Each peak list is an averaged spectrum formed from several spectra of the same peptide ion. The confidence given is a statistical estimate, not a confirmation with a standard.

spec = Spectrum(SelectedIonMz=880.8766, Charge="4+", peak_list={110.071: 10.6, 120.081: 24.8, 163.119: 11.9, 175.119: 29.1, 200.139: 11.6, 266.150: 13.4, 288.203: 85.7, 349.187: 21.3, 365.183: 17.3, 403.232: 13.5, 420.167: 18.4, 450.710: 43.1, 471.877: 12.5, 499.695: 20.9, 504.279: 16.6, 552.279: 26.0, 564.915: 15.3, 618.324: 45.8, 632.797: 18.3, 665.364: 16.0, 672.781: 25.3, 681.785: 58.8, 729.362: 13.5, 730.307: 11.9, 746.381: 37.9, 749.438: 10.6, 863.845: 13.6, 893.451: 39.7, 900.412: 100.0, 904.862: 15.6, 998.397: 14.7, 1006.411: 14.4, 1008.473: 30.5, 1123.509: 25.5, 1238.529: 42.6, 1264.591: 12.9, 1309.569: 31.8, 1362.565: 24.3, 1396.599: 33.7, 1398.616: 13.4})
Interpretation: (itraq4)-C(cam)DGS(ph)PRTPPST(ph)PPATANLSADDDFQNTDLR
Match confidence: 50%
Other possibilities: (itraq4)-C(cam)DGS(ph)PRTPPS(ph)TPPATANLSADDDFQNTDLR 40%
Source protein: Deoxynucleoside triphosphate triphosphohydrolase SAMHD1 (Samhd1, Q60710)
Taxon: Mus musculus
Peaks accounted for, assuming the first: 120.081 (immonium F), 175.119 (y1), 266.150 (internal PPA), 288.203 (y2), 365.183 (y6-NH3^2), 403.232 (y3), 420.167 (b2), 450.710 (b7-H3PO4^2), 499.695 (b7^2), 504.279 (y4), 552.279 (internal PPATAN), 618.324 (y5), 681.785 (b11-H3PO4^2), 730.307 (b12-H3PO4^2), 746.381 (y6), 893.451 (y7), 900.412 (b7-H3PO4), 904.862 (b15-H2O^2), 998.397 (b7), 1006.411 (b17^2), 1008.473 (y8), 1123.509 (y9), 1238.529 (y10), 1309.569 (y11), 1362.565 (b11-H3PO4), 1396.599 (y12)

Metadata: Organism(s): Mus musculus. Fragmentation used: HCD.